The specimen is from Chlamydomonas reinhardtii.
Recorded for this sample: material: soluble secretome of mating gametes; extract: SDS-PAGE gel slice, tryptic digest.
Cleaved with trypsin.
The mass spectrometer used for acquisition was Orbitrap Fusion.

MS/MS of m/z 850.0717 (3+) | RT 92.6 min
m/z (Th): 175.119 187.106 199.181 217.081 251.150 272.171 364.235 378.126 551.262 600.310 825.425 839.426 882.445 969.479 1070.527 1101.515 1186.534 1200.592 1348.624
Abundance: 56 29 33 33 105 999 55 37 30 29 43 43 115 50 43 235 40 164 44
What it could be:
  IHLTTGTDFDVYDTSGPQNVDPR (0.99)
Mods: none
Molecular formula: C110H166N30O40
Calculated monoisotopic mass: 2547.1878 Da
Mass error: +2.2 ppm
Share of listed intensity explained: 94%
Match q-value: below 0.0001
From protein: Uncharacterized protein (CHLRE_05g240850v5, A8J841)
Organism: Chlamydomonas reinhardtii
Peaks accounted for:
175.119 → y(1) +R
272.171 → y(2) +P
600.310 → y(5) +NVD
825.425 → y(7) +PQ
882.445 → y(8) +G
969.479 → y(9) +S
1070.527 → y(10) +T
1348.624 → y(12) +YD
251.150 → b(2) +IH
364.235 → b(3) +L
839.426 → b(8)
1101.515 → b(10) +FD
551.262 → b(10)(2+)
1200.592 → b(11) +V
217.081 → TD internal